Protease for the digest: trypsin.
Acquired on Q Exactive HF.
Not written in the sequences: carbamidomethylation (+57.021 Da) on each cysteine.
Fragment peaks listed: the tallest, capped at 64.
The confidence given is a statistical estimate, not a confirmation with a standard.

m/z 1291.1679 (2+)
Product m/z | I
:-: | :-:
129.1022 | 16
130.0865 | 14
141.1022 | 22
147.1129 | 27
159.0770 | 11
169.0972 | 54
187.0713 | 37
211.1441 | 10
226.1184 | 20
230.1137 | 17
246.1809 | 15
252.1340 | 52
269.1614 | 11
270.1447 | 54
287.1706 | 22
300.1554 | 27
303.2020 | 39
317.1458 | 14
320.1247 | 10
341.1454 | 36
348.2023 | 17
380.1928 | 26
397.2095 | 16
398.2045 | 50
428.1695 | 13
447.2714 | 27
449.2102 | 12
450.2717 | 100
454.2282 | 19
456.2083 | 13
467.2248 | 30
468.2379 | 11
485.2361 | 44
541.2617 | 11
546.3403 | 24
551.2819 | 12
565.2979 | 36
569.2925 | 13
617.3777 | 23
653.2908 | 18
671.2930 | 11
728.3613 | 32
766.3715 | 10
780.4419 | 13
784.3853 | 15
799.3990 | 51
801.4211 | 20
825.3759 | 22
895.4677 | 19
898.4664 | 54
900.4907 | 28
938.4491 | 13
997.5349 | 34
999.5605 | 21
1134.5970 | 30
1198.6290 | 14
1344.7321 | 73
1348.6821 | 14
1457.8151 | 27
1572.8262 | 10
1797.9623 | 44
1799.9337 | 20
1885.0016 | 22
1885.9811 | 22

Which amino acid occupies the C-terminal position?
K (lysine).

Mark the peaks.
147.1129,y1
246.1809,y2
303.2020,y3
450.2717,y4
565.2979,y5
728.3613,y6
799.3990,y7
898.4664,y8
997.5349,y9
1134.5970,y10
1344.7321,y12
1457.8151,y13
1797.9623,y16
1885.0016,y17
187.0713,b2
300.1554,b3
397.2095,b4
569.2925,b6
784.3853,b8
129.1022,y1-H2O
130.0865,y1-NH3
551.2819,b6-H2O
766.3715,b8-H2O
159.0770,a2
141.1022,internal-PA-CO
169.0972,internal-PA
211.1441,internal-LP
226.1184,internal-PQ
230.1137,internal-TQ
252.1340,internal-PAT-H2O
270.1447,internal-PAT
317.1458,internal-TQS
320.1247,internal-DFG
341.1454,internal-PQD
348.2023,internal-PLH
398.2045,internal-PATQ
447.2714,internal-PLHV
454.2282,internal-PQDL
485.2361,internal-PATQS
546.3403,internal-PLHVV
617.3777,internal-PLHVVA

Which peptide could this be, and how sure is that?
- GELPATQSPQDLPLHVVAYDFGVK | near certain, 99%

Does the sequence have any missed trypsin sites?
It has none.